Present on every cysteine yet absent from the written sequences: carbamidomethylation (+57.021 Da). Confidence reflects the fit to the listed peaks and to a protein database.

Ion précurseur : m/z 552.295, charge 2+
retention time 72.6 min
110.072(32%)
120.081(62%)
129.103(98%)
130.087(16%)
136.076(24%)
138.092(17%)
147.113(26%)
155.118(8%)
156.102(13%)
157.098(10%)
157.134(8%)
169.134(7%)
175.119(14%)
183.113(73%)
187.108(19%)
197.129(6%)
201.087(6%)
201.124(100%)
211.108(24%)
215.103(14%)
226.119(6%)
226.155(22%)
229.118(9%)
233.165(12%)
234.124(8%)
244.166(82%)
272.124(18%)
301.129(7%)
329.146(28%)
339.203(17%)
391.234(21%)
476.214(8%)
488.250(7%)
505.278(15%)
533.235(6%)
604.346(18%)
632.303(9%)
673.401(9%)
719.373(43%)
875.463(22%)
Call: EVGVDVNFPK (90%)
Chemical formula: C50H78N12O16; Monoisotopic mass: 1102.5659 Da; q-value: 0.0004; From protein: AHNAK nucleoprotein (Ahnak, E9Q616); Protein positions: 5450-5459; Protein's organism: Mus musculus; Neutral mass: 1102.575 Da
Fragment matches:
120.081,imm(F)
129.103,y1-H2O
130.087,y1-NH3
147.113,y1
157.098,int. VG
187.108,int. VD-CO
201.124,a2
211.108,b2-H2O
215.103,int. VD
226.155,y2-H2O
229.118,b2
244.166,y2
272.124,int. GVD
329.146,int. DVN
391.234,y3
476.214,int. DVNF
488.250,y4-NH3
505.278,y4
604.346,y5
719.373,y6
875.463,y8

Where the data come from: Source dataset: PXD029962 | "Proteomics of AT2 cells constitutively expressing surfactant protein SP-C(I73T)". organism=Mus musculus. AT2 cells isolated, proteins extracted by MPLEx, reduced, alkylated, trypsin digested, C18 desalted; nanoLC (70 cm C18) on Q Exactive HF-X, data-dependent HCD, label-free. The sample: strain: C57BL/6J; material: isolated lung alveolar type 2 cells; genotype: Sftpc I73T knock-in (I73T/CreERT). Digestion enzyme: trypsin. The technique used to fragment the peptides was HCD.